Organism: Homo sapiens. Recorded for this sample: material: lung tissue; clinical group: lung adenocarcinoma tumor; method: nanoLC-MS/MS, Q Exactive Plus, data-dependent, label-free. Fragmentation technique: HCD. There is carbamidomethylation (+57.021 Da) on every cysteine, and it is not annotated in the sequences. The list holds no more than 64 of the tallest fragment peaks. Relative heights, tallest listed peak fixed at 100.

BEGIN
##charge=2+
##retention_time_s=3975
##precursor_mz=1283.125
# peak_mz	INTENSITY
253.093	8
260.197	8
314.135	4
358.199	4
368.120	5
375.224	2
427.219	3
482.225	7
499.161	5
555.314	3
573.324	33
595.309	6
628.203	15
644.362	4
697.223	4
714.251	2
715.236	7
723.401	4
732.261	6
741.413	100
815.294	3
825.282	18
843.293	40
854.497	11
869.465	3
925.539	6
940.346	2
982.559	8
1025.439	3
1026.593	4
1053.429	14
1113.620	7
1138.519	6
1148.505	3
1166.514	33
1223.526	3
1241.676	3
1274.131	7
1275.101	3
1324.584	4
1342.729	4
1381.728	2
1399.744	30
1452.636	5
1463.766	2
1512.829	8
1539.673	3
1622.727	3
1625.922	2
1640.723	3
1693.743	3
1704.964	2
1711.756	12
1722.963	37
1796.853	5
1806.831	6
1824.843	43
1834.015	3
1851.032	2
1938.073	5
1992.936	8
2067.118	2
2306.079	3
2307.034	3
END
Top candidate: HDDMESQPLIGTQSTAIPAPTDLK
Chance of being right: 99%
Mods: none; Molecular formula: C109H177N29O40S; From protein: Fibronectin (FN1, P02751); Taxon: Homo sapiens; Neutral mass: 2564.235 Da; Residues the ladder does not order: H1-D2, P20-T21, L23-K24
Ion assignments:
253.093 b2
260.197 y2
314.135 internal-PTD
358.199 y3-NH3
368.120 b3
375.224 y3
427.219 internal-PTDL
482.225 internal-PAPTD
499.161 b4
555.314 y5-H2O
573.324 y5
595.309 internal-PAPTDL
628.203 b5
644.362 y6
697.223 b6-H2O
715.236 b6
723.401 y7-H2O
741.413 y7
815.294 a7
825.282 b7-H2O
843.293 b7
854.497 y8
925.539 y9
940.346 b8
1025.439 a9
1026.593 y10
1053.429 b9
1113.620 y11
1138.519 a10
1148.505 b10-H2O
1166.514 b10
1223.526 b11
1241.676 y12
1274.131 p-H2O++
1324.584 b12
1342.729 y13
1381.728 y14-H2O
1399.744 y14
1452.636 b13
1512.829 y15
1539.673 b14
1622.727 b15-H2O
1625.922 y16
1640.723 b15
1693.743 b16-H2O
1704.964 y17-H2O
1711.756 b16
1722.963 y17
1796.853 a17
1806.831 b17-H2O
1824.843 b17
1851.032 y18
1938.073 y19
1992.936 b19
2306.079 b22